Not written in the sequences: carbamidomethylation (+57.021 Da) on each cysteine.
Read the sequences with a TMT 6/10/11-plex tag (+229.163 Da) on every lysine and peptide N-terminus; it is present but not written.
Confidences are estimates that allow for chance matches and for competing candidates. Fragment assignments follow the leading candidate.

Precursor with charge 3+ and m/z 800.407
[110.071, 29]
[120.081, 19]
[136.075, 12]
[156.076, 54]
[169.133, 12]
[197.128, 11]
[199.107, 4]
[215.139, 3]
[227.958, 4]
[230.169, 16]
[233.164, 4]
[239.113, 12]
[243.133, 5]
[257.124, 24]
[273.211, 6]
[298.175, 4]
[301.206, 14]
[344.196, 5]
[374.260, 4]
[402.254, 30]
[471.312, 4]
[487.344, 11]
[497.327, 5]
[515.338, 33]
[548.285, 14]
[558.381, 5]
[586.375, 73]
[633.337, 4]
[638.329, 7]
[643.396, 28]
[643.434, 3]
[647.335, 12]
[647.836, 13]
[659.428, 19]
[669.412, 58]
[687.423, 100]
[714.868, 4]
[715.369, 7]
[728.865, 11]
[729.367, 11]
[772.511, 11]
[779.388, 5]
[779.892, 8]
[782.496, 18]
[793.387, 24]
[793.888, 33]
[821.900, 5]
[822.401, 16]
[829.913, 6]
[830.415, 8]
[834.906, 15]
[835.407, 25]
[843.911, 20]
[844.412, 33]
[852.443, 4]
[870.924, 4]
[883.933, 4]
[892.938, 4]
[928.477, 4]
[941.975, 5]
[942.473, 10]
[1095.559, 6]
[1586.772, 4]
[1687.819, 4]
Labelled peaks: 156.076 [y1 +H], 257.124 [y2 +T], 1095.559 [b8], 548.285 [b8(2+)], 647.335 [b10(2+) +PT], 728.865 [b11(2+) +Y], 793.387 [b12(2+) +E], 843.911 [b13(2+) +T], 941.975 [b15(2+) +PV], 239.113 [y2-18], 852.443 [b6-17], 638.329 [b10-18(2+)], 834.906 [b13-18(2+)], 298.175 [int(TPV)], 344.196 [int(PVF)], 110.071 [imm H], 120.081 [imm F], 136.075 [imm Y], 230.169 [intact tag], 647.836 [b10(2+) isotope], 729.367 [b11(2+) isotope], 793.888 [b12(2+) isotope], 835.407 [b13-18(2+) isotope], 844.412 [b13(2+) isotope], 942.473 [b15(2+) isotope]
Likeliest peptide: EGRPEAPEPTYETPVFITH
Posterior probability: 90%
Theoretical neutral mass: 2398.2008 Da; Bonds covered: 8 of 18; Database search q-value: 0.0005; Protein: Titin (sls, Q9I7U4); Location: 2741-2759; Organism: Drosophila melanogaster; Measured neutral mass: 2398.199 Da; Stretches of unproven order: E1-E8, P9-T10, P14-V15, F16-I17

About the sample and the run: Sample: Drosophila melanogaster. The protease here was trypsin. Data were collected with HCD fragmentation on Orbitrap Fusion.